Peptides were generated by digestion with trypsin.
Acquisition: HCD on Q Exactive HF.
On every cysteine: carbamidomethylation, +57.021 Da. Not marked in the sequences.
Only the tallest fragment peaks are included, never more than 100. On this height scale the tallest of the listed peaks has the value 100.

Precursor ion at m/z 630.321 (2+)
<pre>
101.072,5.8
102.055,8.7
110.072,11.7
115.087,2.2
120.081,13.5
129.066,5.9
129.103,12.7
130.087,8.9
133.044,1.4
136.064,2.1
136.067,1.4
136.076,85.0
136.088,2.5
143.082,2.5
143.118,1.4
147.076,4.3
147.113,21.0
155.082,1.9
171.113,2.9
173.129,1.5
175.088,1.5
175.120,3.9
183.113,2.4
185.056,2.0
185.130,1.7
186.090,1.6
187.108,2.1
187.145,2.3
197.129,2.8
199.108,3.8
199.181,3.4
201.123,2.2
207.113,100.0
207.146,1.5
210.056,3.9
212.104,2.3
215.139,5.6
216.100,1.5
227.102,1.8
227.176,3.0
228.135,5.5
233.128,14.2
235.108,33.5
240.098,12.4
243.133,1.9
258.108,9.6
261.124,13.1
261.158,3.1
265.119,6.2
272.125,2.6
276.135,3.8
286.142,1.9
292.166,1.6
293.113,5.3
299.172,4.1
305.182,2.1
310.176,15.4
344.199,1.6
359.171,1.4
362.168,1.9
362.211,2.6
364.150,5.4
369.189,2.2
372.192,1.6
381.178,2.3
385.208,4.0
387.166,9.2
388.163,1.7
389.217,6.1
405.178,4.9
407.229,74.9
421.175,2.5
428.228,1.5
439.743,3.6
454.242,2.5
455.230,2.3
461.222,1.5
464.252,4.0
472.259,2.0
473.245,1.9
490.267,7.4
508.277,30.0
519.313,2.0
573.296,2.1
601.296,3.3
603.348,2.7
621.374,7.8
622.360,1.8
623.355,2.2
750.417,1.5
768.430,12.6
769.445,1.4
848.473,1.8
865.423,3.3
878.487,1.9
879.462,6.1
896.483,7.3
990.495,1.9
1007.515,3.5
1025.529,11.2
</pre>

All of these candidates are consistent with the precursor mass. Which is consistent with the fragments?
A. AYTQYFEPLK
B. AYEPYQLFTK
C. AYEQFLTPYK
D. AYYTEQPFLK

C, sequence AYEQFLTPYK. How many b and y ions match? 3 for A, 6 for B, 9 for C and 3 for D.

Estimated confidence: firm
Annotation: 207.113: a2 | 136.076: Y immonium | 407.229: y3 | 235.108: b2 | 508.277: y4 | 147.113: y1 | 310.176: y2 | 233.128: PY-CO internal | 120.081: F immonium | 261.124: PY internal | 129.103: y1-H2O | 768.430: y6 | 240.098: EQ-H2O internal | 1025.529: y8 | 258.108: EQ internal | 387.166: EQF-H2O internal | 130.087: y1-NH3 | 102.055: E immonium | 490.267: y4-H2O | 896.483: y7 | 265.119: YE-CO internal | 879.462: y7-NH3 | 389.217: y3-H2O | 101.072: Q immonium | 215.139: LT internal | 364.150: b3 | 293.113: YE internal | 405.178: EQF internal | 276.135: QF internal | 199.108: TP internal | 439.743: y7-H2O++ | 1007.515: y8-H2O | 261.158: FL internal | 171.113: TP-CO internal | 197.129: LT-H2O internal | 603.348: y5-H2O | 187.145: LT-CO internal | 292.166: y2-H2O | 750.417: y6-H2O